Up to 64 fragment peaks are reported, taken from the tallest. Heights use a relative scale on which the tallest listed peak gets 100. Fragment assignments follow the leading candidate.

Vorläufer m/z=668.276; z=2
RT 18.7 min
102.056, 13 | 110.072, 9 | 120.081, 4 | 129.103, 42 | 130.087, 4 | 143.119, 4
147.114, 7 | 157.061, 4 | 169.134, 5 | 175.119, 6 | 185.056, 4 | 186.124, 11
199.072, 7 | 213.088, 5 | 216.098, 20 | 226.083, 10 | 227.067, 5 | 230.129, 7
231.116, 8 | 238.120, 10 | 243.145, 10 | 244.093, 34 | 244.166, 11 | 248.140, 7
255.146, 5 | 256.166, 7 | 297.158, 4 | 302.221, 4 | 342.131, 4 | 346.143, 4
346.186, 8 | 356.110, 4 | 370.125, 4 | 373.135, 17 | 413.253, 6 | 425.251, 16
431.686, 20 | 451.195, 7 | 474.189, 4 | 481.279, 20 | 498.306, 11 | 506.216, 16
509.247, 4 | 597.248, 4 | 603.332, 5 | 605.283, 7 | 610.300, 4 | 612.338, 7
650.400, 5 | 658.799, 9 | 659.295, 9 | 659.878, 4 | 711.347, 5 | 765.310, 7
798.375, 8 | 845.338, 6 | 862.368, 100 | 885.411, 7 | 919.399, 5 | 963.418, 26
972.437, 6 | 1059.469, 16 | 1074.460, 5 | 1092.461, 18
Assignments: 175.119 y1, 346.186 y3, 506.216 y4, 605.283 y5, 765.310 y6, 862.368 y7, 431.686 y7(2+), 963.418 y8, 1092.461 y9, 244.093 b2, 373.135 b3, 474.189 b4, 845.338 y7-NH3, 1074.460 y9-H2O, 226.083 b2-H2O, 227.067 b2-NH3, 356.110 b3-NH3, 216.098 a2, 102.056 E immonium
Proposed peptide: NEETPC(cam)VC(cam)GNR
P(correct): 0.99
Molecular formula: C50H82N18O21S2; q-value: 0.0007

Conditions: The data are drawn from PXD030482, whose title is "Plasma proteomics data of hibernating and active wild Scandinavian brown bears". Biological source: Ursus arctos arctos. Experimental condition: material: blood plasma (EDTA); extract: 50K MWCO filter permeate. Peptides were generated by digestion with trypsin. These are HCD spectra acquired on Q Exactive HF.